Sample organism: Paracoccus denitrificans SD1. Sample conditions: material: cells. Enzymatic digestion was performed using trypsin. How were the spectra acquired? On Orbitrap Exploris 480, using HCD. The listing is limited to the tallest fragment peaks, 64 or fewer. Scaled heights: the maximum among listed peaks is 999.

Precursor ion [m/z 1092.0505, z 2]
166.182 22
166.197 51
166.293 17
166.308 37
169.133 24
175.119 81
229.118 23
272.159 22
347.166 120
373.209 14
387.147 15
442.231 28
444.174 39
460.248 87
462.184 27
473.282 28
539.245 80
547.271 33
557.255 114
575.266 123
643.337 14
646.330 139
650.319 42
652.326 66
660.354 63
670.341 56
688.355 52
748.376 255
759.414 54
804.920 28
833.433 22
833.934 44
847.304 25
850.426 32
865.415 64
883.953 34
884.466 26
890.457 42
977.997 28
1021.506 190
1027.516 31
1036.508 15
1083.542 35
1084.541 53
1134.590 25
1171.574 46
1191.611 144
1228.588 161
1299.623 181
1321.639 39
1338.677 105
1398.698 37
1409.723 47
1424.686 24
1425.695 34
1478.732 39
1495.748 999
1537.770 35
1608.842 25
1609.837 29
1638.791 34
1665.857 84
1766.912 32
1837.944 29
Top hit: IDSTTGLPVAGSGHMIWIGDR, probability 99%
Molecular formula: C95H151N27O30S; Error: +1.1 ppm; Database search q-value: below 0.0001; From protein: Phospho-2-dehydro-3-deoxyheptonate aldolase (Pden_3934, A1B906); Location: 269-289; Taxon: Paracoccus denitrificans; Neutral mass: 2182.086 Da
Matched peaks:
166.182 22 unassigned
166.197 51 unassigned
166.293 17 unassigned
166.308 37 unassigned
169.133 24 unassigned
175.119 81 y1
229.118 23 b2
272.159 22 TGL internal
347.166 120 y3
373.209 14 TTGL internal
387.147 15 unassigned
442.231 28 unassigned
444.174 39 unassigned
460.248 87 y4
462.184 27 unassigned
473.282 28 unassigned
539.245 80 unassigned
547.271 33 a6
557.255 114 b6-H2O
575.266 123 b6
643.337 14 unassigned
646.330 139 y5
650.319 42 y12^2
652.326 66 unassigned
660.354 63 a7
670.341 56 b7-H2O
688.355 52 b7
748.376 255 y14^2
759.414 54 y6
804.920 28 y15^2
833.433 22 y16^2
833.934 44 y16^2 iso1
847.304 25 unassigned
850.426 32 unassigned
865.415 64 unassigned
883.953 34 y17^2
884.466 26 b9
890.457 42 y7
977.997 28 y19^2
1021.506 190 unassigned
1027.516 31 y8
1036.508 15 unassigned
1083.542 35 prec-NH3^2
1084.541 53 y9
1134.590 25 unassigned
1171.574 46 y10
1191.611 144 unassigned
1228.588 161 y11
1299.623 181 y12
1321.639 39 unassigned
1338.677 105 unassigned
1398.698 37 y13
1409.723 47 unassigned
1424.686 24 b15
1425.695 34 b15 iso1
1478.732 39 y14-NH3
1495.748 999 y14
1537.770 35 b16
1608.842 25 y15
1609.837 29 y15 iso1
1638.791 34 unassigned
1665.857 84 y16
1766.912 32 y17
1837.944 29 unassigned
Further peaks fit a co-eluting peptide: DSNETDNAFGIGVNYDLGGAR, charge 2, m/z 1092.99; its peaks: 473.28 y5; 847.30 b8; 865.42 y8; 1021.51 y10; 1134.59 y11; 1191.61 y12; 1338.68 y13; 1409.72 y14; 1638.79 y16